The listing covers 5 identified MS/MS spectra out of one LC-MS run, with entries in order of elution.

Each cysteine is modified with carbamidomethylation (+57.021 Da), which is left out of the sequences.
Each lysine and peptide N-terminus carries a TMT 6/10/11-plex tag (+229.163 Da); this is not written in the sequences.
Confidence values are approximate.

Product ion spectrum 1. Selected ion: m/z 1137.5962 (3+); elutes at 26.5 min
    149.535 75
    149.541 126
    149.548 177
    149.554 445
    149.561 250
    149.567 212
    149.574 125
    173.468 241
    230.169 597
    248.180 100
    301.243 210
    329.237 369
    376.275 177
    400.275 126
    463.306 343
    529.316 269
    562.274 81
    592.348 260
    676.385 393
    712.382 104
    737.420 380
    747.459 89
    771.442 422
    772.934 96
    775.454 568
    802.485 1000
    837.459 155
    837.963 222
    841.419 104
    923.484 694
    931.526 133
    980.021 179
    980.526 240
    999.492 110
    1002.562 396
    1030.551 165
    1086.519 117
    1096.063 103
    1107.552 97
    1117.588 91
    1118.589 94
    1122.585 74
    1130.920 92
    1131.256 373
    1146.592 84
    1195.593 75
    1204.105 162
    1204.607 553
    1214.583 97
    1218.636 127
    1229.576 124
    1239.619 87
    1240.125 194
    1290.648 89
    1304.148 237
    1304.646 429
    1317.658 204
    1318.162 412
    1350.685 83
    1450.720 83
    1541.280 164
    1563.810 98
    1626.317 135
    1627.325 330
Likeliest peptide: VAEFVPEKDAEGDITMTDAEPIESK with an M+2 precursor - almost certain, 99%
Share of listed intensity explained: 73% | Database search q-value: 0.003 | Precursor neutral mass: 3409.767 Da (M+2 peak) | Residues the ladder does not order: P6-E7, K8-D9, G12-D13, P21-I22
What each peak is:
    149.535 75 unknown
    149.541 126 unknown
    149.548 177 unknown
    149.554 445 unknown
    149.561 250 unknown
    149.567 212 unknown
    149.574 125 unknown
    173.468 241 unknown
    230.169 597 tag ion
    248.180 100 unknown
    301.243 210 a1
    329.237 369 b1
    376.275 177 y1
    400.275 126 b2
    463.306 343 y2
    529.316 269 b3
    562.274 81 unknown
    592.348 260 y3
    676.385 393 b4
    712.382 104 unknown
    737.420 380 b9^2
    747.459 89 a5
    771.442 422 unknown
    772.934 96 b10^2
    775.454 568 b5
    802.485 1000 y5
    837.459 155 b11^2
    837.963 222 b11^2 13C
    841.419 104 unknown
    923.484 694 b13^2
    931.526 133 y6
    980.021 179 b14^2
    980.526 240 b14^2 13C
    999.492 110 unknown
    1002.562 396 y7
    1030.551 165 b15^2
    1086.519 117 unknown
    1096.063 103 b16^2
    1107.552 97 unknown
    1117.588 91 y8
    1118.589 94 y8 13C
    1122.585 74 unknown
    1130.920 92 p-18^3
    1131.256 373 p-17^3
    1146.592 84 b17^2
    1195.593 75 b18-17^2
    1204.105 162 b18^2
    1204.607 553 y18^2
    1214.583 97 unknown
    1218.636 127 y9
    1229.576 124 unknown
    1239.619 87 b19^2
    1240.125 194 b19^2 13C
    1290.648 89 unknown
    1304.148 237 b20^2
    1304.646 429 b20^2 13C
    1317.658 204 y20^2
    1318.162 412 y20^2 13C
    1350.685 83 unknown
    1450.720 83 y11
    1541.280 164 unknown
    1563.810 98 y12
    1626.317 135 unknown
    1627.325 330 unknown

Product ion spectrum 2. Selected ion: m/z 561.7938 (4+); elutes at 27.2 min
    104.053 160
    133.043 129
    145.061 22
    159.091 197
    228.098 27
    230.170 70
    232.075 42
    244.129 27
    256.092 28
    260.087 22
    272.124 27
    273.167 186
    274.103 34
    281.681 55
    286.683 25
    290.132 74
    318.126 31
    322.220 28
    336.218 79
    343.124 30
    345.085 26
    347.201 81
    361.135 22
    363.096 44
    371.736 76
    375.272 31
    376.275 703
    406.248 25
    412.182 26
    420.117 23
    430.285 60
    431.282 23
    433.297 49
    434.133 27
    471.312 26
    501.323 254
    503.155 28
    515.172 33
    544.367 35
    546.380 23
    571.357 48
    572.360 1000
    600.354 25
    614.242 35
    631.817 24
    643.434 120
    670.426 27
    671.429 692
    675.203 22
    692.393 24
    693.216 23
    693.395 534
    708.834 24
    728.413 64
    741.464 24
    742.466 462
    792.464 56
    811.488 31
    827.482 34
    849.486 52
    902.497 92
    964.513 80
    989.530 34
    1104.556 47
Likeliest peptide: SLAAVACSDGTNGVM(ox)WK with an M+3 precursor - highly likely, 95%
Share of listed intensity explained: 70% | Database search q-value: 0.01 | Precursor neutral mass: 2243.146 Da (M+3 peak) | Residues the ladder does not order: S1-L2, G10-M15
What each peak is:
    104.053 160 Imm-M
    133.043 129 Imm-C(cam)
    145.061 22 unknown
    159.091 197 Imm-W
    228.098 27 unknown
    230.170 70 tag ion
    232.075 42 int AC
    244.129 27 unknown
    256.092 28 int DGT-18
    260.087 22 int SDG
    272.124 27 unknown
    273.167 186 y2-17^2
    274.103 34 int DGT
    281.681 55 y2^2
    286.683 25 unknown
    290.132 74 unknown
    318.126 31 unknown
    322.220 28 unknown
    336.218 79 unknown
    343.124 30 unknown
    345.085 26 int CSD-18
    347.201 81 unknown
    361.135 22 int SDGT
    363.096 44 int CSD
    371.736 76 unknown
    375.272 31 unknown
    376.275 703 y1
    406.248 25 unknown
    412.182 26 unknown
    420.117 23 int CSDG
    430.285 60 b2
    431.282 23 unknown
    433.297 49 unknown
    434.133 27 int ACSD
    471.312 26 unknown
    501.323 254 b3
    503.155 28 unknown
    515.172 33 unknown
    544.367 35 a4
    546.380 23 unknown
    571.357 48 unknown
    572.360 1000 b4
    600.354 25 unknown
    614.242 35 unknown
    631.817 24 unknown
    643.434 120 a5
    670.426 27 unknown
    671.429 692 b5
    675.203 22 unknown
    692.393 24 unknown
    693.216 23 unknown
    693.395 534 unknown
    708.834 24 unknown
    728.413 64 unknown
    741.464 24 unknown
    742.466 462 b6
    792.464 56 unknown
    811.488 31 unknown
    827.482 34 unknown
    849.486 52 unknown
    902.497 92 b7
    964.513 80 unknown
    989.530 34 b8
    1104.556 47 b9

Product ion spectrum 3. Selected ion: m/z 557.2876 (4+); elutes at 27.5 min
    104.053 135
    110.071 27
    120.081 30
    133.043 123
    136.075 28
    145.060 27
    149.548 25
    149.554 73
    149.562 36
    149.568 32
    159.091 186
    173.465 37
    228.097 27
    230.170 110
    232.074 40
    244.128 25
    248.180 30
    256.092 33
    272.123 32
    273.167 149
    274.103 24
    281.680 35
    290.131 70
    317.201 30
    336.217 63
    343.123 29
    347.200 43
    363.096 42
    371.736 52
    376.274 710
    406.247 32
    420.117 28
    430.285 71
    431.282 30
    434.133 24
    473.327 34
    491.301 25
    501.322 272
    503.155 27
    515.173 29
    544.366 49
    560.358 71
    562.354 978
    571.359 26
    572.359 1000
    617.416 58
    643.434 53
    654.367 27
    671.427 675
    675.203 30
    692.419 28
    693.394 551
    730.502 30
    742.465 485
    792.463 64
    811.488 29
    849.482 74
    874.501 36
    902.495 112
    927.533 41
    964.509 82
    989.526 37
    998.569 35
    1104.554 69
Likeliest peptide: SLAAVACSDGTN(deam)GVMWK - almost certain, 98%
Error: -0.6 ppm | Share of listed intensity explained: 85% | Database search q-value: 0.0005 | Precursor neutral mass: 2225.121 Da | Residues the ladder does not order: G10-T11
What each peak is:
    104.053 135 Imm-M
    110.071 27 unknown
    120.081 30 unknown
    133.043 123 Imm-C(cam)
    136.075 28 unknown
    145.060 27 unknown
    149.548 25 unknown
    149.554 73 unknown
    149.562 36 unknown
    149.568 32 unknown
    159.091 186 Imm-W
    173.465 37 unknown
    228.097 27 unknown
    230.170 110 tag ion
    232.074 40 int AC
    244.128 25 unknown
    248.180 30 unknown
    256.092 33 int DGT-18
    272.123 32 int N(deam)GV
    273.167 149 y2-17^2
    274.103 24 int DGT
    281.680 35 y2^2
    290.131 70 unknown
    317.201 30 b1
    336.217 63 unknown
    343.123 29 unknown
    347.200 43 y3^2
    363.096 42 int CSD
    371.736 52 unknown
    376.274 710 y1
    406.247 32 unknown
    420.117 28 int CSDG
    430.285 71 b2
    431.282 30 unknown
    434.133 24 int ACSD
    473.327 34 a3
    491.301 25 unknown
    501.322 272 b3
    503.155 27 unknown
    515.173 29 unknown
    544.366 49 a4
    560.358 71 unknown
    562.354 978 y2
    571.359 26 unknown
    572.359 1000 b4
    617.416 58 unknown
    643.434 53 a5
    654.367 27 unknown
    671.427 675 b5
    675.203 30 unknown
    692.419 28 unknown
    693.394 551 y3
    730.502 30 unknown
    742.465 485 b6
    792.463 64 y4
    811.488 29 unknown
    849.482 74 y5
    874.501 36 a7
    902.495 112 b7
    927.533 41 unknown
    964.509 82 y6
    989.526 37 b8
    998.569 35 unknown
    1104.554 69 b9

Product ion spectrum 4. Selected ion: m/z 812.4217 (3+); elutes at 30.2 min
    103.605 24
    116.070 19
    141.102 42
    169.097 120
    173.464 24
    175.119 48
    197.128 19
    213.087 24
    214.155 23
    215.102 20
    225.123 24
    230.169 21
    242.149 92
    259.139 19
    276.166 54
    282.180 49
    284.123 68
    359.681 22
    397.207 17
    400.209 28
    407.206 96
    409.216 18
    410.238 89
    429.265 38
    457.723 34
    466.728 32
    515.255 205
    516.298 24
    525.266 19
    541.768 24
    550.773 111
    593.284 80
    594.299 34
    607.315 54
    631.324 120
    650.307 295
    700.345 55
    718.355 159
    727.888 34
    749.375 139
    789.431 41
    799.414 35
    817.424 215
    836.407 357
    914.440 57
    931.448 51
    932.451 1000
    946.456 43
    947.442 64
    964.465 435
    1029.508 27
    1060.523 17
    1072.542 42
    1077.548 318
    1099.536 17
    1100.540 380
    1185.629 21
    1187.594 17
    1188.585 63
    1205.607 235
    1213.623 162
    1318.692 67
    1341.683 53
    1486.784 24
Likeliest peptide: AQSDSVDP(ox)ALQLQSVGWMTR with an M+1 precursor - highly likely, 90%
Share of listed intensity explained: 70% | Precursor neutral mass: 2434.243 Da (M+1 peak) | Residues the ladder does not order: A1-Q2, P8-A9
What each peak is:
    103.605 24 unknown
    116.070 19 unknown
    141.102 42 unknown
    169.097 120 unknown
    173.464 24 unknown
    175.119 48 y1
    197.128 19 unknown
    213.087 24 unknown
    214.155 23 int LQ-28
    215.102 20 int VD
    225.123 24 unknown
    230.169 21 tag ion
    242.149 92 int LQ
    259.139 19 y2-17
    276.166 54 y2
    282.180 49 unknown
    284.123 68 unknown
    359.681 22 unknown
    397.207 17 unknown
    400.209 28 unknown
    407.206 96 y3
    409.216 18 unknown
    410.238 89 unknown
    429.265 38 b2
    457.723 34 unknown
    466.728 32 unknown
    515.255 205 unknown
    516.298 24 b3
    525.266 19 unknown
    541.768 24 unknown
    550.773 111 unknown
    593.284 80 y4
    594.299 34 y10-18^2
    607.315 54 unknown
    631.324 120 b4
    650.307 295 y5
    700.345 55 b5-18
    718.355 159 b5
    727.888 34 unknown
    749.375 139 y6
    789.431 41 a6
    799.414 35 b6-18
    817.424 215 b6
    836.407 357 y7
    914.440 57 b7-18
    931.448 51 unknown
    932.451 1000 b7
    946.456 43 y8-18
    947.442 64 y8-17
    964.465 435 y8
    1029.508 27 unknown
    1060.523 17 y9-17
    1072.542 42 unknown
    1077.548 318 y9
    1099.536 17 unknown
    1100.540 380 unknown
    1185.629 21 unknown
    1187.594 17 y10-18
    1188.585 63 y10-17
    1205.607 235 y10
    1213.623 162 unknown
    1318.692 67 y11
    1341.683 53 unknown
    1486.784 24 unknown

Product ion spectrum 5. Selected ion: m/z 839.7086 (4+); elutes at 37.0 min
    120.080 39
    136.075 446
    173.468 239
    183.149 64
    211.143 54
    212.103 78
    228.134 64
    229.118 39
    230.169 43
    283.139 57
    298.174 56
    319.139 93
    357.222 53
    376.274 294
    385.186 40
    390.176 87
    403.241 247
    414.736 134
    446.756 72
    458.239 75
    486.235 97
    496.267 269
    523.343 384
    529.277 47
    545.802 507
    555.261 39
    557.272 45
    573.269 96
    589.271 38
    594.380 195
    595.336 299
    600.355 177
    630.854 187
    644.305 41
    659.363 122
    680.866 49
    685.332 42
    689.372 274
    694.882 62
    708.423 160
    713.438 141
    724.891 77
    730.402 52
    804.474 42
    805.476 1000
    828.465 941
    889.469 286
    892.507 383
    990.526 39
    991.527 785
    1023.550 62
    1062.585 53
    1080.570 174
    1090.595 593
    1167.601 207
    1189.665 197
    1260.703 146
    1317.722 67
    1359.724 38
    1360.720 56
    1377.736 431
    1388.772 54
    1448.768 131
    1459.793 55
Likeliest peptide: ELGAIDYVVAGAAGNFIAP(ox)LSGMSPNAFK with an M+1 precursor - highly likely, 90%
Share of listed intensity explained: 64% | Precursor neutral mass: 3354.805 Da (M+1 peak) | Residues the ladder does not order: E1-A4, G14-L20
What each peak is:
    120.080 39 Imm-F
    136.075 446 Imm-Y
    173.468 239 unknown
    183.149 64 unknown
    211.143 54 unknown
    212.103 78 int PN
    228.134 64 int VAG
    229.118 39 int ID
    230.169 43 tag ion
    283.139 57 int PNA
    298.174 56 int IAP(ox)
    319.139 93 int GNF
    357.222 53 unknown
    376.274 294 y1
    385.186 40 unknown
    390.176 87 int AGNF
    403.241 247 y5^2
    414.736 134 unknown
    446.756 72 y6^2
    458.239 75 unknown
    486.235 97 unknown
    496.267 269 unknown
    523.343 384 y2
    529.277 47 unknown
    545.802 507 unknown
    555.261 39 unknown
    557.272 45 unknown
    573.269 96 unknown
    589.271 38 unknown
    594.380 195 y3
    595.336 299 unknown
    600.355 177 b4
    630.854 187 unknown
    644.305 41 unknown
    659.363 122 unknown
    680.866 49 unknown
    685.332 42 unknown
    689.372 274 unknown
    694.882 62 unknown
    708.423 160 y4
    713.438 141 b5
    724.891 77 unknown
    730.402 52 unknown
    804.474 42 unknown
    805.476 1000 y5
    828.465 941 b6
    889.469 286 unknown
    892.507 383 y6
    990.526 39 unknown
    991.527 785 b7
    1023.550 62 y7
    1062.585 53 unknown
    1080.570 174 y8
    1090.595 593 b8
    1167.601 207 y9
    1189.665 197 b9
    1260.703 146 b10
    1317.722 67 b11
    1359.724 38 unknown
    1360.720 56 unknown
    1377.736 431 unknown
    1388.772 54 unknown
    1448.768 131 unknown
    1459.793 55 b13

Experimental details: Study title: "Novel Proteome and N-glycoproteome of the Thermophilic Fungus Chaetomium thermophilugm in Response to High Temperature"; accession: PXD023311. Sample species: Thermochaetoides thermophila. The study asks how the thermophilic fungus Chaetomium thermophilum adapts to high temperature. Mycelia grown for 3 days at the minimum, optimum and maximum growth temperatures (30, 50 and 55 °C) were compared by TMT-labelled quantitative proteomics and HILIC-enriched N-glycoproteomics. Conditions of this sample: strain: CGMCC 3.17990; material: mycelium; medium: CCM medium; time: 3 days growth; temperature: 30, 50 and 55 °C mixed in one TMT set; fraction: 5. Proteolysis: trypsin. The measurements used Q Exactive Plus as the mass spectrometer and HCD for fragmentation.